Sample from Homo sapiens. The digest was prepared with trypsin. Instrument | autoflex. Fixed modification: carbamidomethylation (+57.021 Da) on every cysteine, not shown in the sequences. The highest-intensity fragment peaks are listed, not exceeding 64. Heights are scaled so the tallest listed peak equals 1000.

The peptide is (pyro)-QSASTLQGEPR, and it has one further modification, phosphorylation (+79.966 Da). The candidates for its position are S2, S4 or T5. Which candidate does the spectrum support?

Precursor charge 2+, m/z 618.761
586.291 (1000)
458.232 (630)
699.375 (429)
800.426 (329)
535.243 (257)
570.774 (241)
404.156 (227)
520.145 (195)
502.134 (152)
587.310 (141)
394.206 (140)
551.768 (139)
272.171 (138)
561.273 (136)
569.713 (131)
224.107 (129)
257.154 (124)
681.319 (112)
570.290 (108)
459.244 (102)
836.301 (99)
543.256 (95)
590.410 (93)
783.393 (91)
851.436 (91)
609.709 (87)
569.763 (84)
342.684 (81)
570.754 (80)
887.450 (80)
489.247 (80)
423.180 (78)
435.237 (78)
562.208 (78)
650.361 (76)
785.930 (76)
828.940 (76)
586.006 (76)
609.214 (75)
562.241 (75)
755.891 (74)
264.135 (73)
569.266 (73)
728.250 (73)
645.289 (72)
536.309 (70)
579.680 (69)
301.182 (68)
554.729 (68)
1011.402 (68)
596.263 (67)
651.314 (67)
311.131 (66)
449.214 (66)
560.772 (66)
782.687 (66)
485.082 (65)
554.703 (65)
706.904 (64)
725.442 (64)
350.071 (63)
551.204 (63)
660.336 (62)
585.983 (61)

The modified site is S2, giving (pyro)-QS(ph)ASTLQGEPR. The fragment evidence, b3 at 350.071 and y8 at 887.450, agrees with S2 but not with S4. b3 at 350.071, y7 at 800.426 and y8 at 887.450: consistent with S2, not with T5.

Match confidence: good
Matched peaks: 586.291 = y5 | 458.232 = y4 | 699.375 = y6 | 800.426 = y7 | 520.145 = b5-H2O | 272.171 = y2 | 681.319 = b7-H3PO4 | 836.301 = b8 | 783.393 = y7-NH3 | 887.450 = y8 | 569.266 = y5-NH3 | 554.729 = y10-NH3++ | 350.071 = b3